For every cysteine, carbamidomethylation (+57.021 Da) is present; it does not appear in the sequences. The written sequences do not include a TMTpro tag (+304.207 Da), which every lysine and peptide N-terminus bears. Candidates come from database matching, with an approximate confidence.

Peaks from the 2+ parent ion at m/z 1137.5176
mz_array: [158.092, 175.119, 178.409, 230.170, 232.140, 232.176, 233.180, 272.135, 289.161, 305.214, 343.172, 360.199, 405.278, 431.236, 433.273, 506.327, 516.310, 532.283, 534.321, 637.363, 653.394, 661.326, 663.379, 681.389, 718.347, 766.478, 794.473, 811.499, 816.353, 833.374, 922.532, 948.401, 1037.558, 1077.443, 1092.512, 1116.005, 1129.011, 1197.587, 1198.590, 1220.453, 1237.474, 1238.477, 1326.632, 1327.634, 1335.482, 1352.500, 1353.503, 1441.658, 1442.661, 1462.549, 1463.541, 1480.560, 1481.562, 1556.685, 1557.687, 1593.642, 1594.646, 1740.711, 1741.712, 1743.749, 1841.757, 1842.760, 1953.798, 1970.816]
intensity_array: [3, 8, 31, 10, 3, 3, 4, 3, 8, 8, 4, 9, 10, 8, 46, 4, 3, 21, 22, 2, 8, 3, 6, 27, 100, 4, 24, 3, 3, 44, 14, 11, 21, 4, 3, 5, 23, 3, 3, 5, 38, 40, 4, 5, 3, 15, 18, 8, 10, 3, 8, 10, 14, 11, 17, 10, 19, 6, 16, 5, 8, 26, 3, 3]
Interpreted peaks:
y1-17 158.09
y1 175.12
y2 232.14
y3-17 272.14
y3 289.16
cleaved tag 305.21
y4-17 343.17
y4 360.20
a1 405.28
y5 431.24
b1 433.27
a2 506.33
b2-18 516.31
y6 532.28
b2 534.32
a3 653.39
y7 661.33
b3-18 663.38
b3 681.39
y8 718.35
a4 766.48
b4 794.47
y9-17 816.35
y9 833.37
b5 922.53
y10 948.40
b6 1037.56
y11 1077.44
p-17(2+) 1129.01
b7 1197.59
b7 iso1 1198.59
y12-17 1220.45
y12 1237.47
y12 iso1 1238.48
b8 1326.63
b8 iso1 1327.63
y13-17 1335.48
y13 1352.50
y13 iso1 1353.50
b9 1441.66
b9 iso1 1442.66
y14-18 1462.55
y14-17 1463.54
y14 1480.56
y14 iso1 1481.56
b10 1556.69
b10 iso1 1557.69
y15 1593.64
y15 iso1 1594.65
y16 1740.71
y17 1841.76
Rank 1: QTFLQDCEDDGETAAGGR
Confidence: confident
Precursor error: +0.7 ppm; Bond coverage: 17 of 17; Protein match: Protein IMPACT (IMPACT, Q9P2X3); Species: Homo sapiens; Neutral mass: 2273.021 Da; Stretches of unproven order: none

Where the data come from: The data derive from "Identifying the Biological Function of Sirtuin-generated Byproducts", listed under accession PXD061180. The sample was sourced from Homo sapiens. The sample: strain: HCT116; material: cell lysate; extract: soluble fraction after 48-58 °C heat gradient; multiplexed treatments: water control, O-acetyl-ADP-ribose, ADP-ribose, nicotinamide, NAD, AMP (1 mM each). Digestion: trypsin. Fragmentation was carried out by HCD, with Orbitrap Fusion Lumos as the instrument.